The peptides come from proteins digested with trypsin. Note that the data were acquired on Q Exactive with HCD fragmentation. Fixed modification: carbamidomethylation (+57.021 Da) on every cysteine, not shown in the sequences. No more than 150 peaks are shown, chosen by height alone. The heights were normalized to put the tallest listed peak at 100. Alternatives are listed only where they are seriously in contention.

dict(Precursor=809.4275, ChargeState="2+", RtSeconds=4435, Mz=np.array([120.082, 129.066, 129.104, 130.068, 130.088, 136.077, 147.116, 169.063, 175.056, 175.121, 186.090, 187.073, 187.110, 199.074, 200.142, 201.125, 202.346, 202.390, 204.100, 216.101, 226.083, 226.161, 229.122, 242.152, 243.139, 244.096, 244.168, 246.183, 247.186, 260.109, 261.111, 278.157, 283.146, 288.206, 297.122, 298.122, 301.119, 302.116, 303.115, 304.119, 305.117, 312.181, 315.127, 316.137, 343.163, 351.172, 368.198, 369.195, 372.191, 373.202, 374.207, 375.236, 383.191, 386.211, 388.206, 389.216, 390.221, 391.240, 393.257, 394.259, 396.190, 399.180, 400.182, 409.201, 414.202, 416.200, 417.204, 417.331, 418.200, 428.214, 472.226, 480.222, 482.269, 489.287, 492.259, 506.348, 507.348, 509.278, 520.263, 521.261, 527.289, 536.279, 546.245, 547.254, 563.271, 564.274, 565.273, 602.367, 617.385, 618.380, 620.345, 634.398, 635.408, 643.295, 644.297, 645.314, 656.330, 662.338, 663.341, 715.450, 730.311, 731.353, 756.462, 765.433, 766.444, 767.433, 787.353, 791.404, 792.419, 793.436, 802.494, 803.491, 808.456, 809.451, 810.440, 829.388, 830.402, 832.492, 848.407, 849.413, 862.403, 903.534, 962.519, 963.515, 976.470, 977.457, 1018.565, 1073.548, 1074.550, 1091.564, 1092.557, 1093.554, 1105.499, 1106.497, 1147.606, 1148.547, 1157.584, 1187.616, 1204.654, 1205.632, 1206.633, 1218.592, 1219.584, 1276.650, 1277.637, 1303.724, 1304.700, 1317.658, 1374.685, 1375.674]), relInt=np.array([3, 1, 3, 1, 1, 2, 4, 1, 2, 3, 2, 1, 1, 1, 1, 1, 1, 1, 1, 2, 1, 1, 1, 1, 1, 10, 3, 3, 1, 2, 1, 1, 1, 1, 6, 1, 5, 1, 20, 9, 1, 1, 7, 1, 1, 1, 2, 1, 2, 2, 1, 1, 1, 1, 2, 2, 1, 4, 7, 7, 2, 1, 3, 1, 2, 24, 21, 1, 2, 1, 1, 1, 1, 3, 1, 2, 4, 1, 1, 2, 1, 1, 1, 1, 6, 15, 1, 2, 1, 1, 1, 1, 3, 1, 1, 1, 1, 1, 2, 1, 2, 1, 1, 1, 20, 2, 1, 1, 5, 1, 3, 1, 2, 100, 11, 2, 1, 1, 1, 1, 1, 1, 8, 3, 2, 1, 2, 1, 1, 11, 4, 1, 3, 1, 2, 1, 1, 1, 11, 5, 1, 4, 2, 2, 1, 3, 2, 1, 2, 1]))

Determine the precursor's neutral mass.
It is 1616.840 Da, since (m/z − 1.00728) × 2 gives that value.

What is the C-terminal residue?
It is arginine (R).

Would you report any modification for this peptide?
No, nothing to report.

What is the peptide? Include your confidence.
EGQVLECSLINSIR, near certain, 99%

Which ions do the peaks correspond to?
y1 +R 175.121 | y2 +I 288.206 | y3 +S 375.236 | y4 +N 489.287 | y5 +I 602.367 | y6 +L 715.450 | y7 +S 802.494 | y8 +C 962.519 | y9 +E 1091.564 | y10 +L 1204.654 | y11 +V 1303.724 | b2 +EG 187.073 | b3 +Q 315.127 | b4 +V 414.202 | b5 +L 527.289 | b6 +E 656.330 | y9-H2O 1073.548 | y10-NH3 1187.616 | b2-H2O 169.063 | b3-H2O 297.122 | b4-H2O 396.190 | b5-H2O 509.278 | a4 386.211 | y7 M+1 803.491 | y8 M+1 963.515 | y9-H2O M+1 1074.550
Probably co-isolated: NEGVIEFVSYSDMK, charge 2, m/z 809.39; its peaks: y1 147.116 | b2 244.096 | y2 278.157 | b3 301.119 | y6 730.311 | y7 829.388 | y9 1105.499 | y10 1218.592 | y11 1317.658 | y12 1374.685